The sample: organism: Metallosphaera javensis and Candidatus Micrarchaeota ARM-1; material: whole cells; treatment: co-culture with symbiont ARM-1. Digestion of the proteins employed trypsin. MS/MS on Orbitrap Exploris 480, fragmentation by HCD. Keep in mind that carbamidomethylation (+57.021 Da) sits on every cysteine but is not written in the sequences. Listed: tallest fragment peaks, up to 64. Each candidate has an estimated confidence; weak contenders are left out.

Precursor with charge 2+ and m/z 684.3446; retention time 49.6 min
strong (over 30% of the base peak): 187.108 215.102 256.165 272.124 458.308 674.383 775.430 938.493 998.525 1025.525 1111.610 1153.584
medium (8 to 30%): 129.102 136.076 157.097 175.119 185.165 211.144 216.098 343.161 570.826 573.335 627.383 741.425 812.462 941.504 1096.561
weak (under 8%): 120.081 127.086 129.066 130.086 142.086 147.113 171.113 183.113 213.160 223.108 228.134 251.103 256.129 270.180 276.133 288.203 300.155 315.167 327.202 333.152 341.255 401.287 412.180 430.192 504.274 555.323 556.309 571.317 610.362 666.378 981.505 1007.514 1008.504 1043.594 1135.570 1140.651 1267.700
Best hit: DVGASYTTDGLLR (confidence 99%)
Calculated monoisotopic mass: 1366.6729 Da | Precursor mass error: +1.3 ppm | Bonds covered: 11 of 12 | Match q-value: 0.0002 | Order taken from the database: D1-V2
Ion assignments: y1 (175.119), y2 (288.203), y3 (401.287), y4 (458.308), y5 (573.335), y6 (674.383), y7 (775.430), y8 (938.493), y9 (1025.525), y10 (1096.561), y11 (1153.584), b2 (215.102), b3 (272.124), b4 (343.161), b5 (430.192), y5-H2O (555.323), y5-NH3 (556.309), y9-H2O (1007.514), y9-NH3 (1008.504), y11-H2O (1135.570), b5-H2O (412.180), a2 (187.108), a4 (315.167), int. GA (129.066), int. VG-CO (129.102), int. VG (157.097), int. GL (171.113), int. GAS (216.098), int. SY-CO (223.108), int. VGA (228.134), int. SY (251.103), imm. Y (136.076)